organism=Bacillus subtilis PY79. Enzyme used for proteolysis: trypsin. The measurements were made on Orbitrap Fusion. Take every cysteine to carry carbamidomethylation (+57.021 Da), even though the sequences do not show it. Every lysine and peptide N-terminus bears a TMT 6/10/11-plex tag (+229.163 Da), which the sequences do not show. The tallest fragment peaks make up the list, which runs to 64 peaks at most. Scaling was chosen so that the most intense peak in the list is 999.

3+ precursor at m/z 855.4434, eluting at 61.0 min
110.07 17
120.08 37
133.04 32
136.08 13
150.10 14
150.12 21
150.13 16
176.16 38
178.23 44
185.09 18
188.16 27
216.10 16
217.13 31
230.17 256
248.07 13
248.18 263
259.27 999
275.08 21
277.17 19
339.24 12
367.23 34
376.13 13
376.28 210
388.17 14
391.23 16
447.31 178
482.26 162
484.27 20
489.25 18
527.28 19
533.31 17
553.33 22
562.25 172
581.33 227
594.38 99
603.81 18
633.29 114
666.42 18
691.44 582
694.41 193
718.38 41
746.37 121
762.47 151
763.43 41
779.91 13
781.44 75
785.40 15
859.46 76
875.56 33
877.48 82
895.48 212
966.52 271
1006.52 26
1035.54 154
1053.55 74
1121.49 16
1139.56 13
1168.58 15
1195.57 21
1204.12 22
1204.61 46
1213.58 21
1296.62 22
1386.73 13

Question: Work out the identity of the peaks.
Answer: 376.28 y1 +K | 447.31 y2 +A | 594.38 y3 +F | 691.44 y4 +P | 762.47 y5 +A | 875.56 y6 +L | 367.23 b1 +H | 482.26 b2 +D | 581.33 b3 +V | 694.41 b4 +I | 781.44 b5 +S | 391.23 b5 2+ | 895.48 b6 +N | 966.52 b7 +A | 1053.55 b8 +S | 527.28 b8 2+ | 1213.58 b9 +C | 763.43 b5-H2O | 877.48 b6-H2O | 1035.54 b8-H2O | 1195.57 b9-H2O | 1296.62 b10-H2O | 339.24 a1 | 553.33 a3 | 666.42 a4 | 216.10 internal-TN | 248.07 internal-SC | 275.08 internal-NC | 376.13 internal-TNC | 388.17 internal-NCL | 110.07 Imm-H | 120.08 Imm-F | 133.04 Imm-C(cam) | 230.17 tag ion

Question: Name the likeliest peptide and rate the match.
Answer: HDVISNASCTTNCLAPFAK
Match probability: 0.99
Could also be: none in contention